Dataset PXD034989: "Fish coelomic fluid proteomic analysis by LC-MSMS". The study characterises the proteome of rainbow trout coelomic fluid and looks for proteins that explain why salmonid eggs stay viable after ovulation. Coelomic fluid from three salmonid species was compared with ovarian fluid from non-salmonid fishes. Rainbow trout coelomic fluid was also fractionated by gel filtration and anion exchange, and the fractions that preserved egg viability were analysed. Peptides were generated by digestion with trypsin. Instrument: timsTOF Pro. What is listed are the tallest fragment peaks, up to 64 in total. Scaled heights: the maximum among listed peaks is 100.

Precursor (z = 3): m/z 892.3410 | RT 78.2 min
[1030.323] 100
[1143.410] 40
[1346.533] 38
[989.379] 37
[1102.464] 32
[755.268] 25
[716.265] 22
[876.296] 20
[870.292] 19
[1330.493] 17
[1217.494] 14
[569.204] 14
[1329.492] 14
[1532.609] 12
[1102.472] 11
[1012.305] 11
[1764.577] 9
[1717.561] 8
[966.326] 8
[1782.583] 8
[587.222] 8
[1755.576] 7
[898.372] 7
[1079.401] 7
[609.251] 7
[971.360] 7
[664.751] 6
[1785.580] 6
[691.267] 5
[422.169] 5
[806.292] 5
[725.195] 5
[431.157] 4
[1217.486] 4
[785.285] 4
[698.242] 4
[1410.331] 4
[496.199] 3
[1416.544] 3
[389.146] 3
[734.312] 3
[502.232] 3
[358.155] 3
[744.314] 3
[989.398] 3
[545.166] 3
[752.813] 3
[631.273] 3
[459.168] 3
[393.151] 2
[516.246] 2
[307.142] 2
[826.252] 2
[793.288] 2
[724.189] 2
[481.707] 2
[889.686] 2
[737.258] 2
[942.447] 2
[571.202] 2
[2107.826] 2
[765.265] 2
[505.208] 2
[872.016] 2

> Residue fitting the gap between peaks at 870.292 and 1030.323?
Taking the difference yields 160.031, in agreement with cysteine (C) with carbamidomethylation, residue mass 160.031.

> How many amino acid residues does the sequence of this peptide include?
Peptide length = 21 residues.

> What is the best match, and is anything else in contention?
1. C[+57.0215]PNSQEC[+57.0215]LLDEWIC[+57.0215]DGEM[+15.9949]DC[+57.0215]K	0.99

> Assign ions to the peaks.
307.142 y2; 389.146 internal IC[+57.0215]D; 422.169 y3; 431.157 internal DEW; 459.168 b4; 502.232 internal C[+57.0215]LLD; 505.208 y4-CH4SO; 516.246 internal EC[+57.0215]LL; 569.204 y4; 587.222 b5; 691.267 y6-CH4SO; 698.242 y5; 716.265 b6; 737.258 y6-H2O; 755.268 y6; 806.292 y7-CH4SO; 870.292 y7; 876.296 b7; 966.326 y8-CH4SO; 971.360 b8-H2O; 989.379 b8; 1012.305 y8-H2O; 1030.323 y8; 1102.464 b9; 1143.410 y9; 1217.494 b10; 1329.492 y10; 1330.493 y10 13C; 1346.533 b11; 1532.609 b12

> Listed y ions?
y2, y3, y4, y5, y6, y7, y8, y9 and y10.

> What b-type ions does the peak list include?
b4, b5, b6, b7, b8, b9, b10, b11 and b12.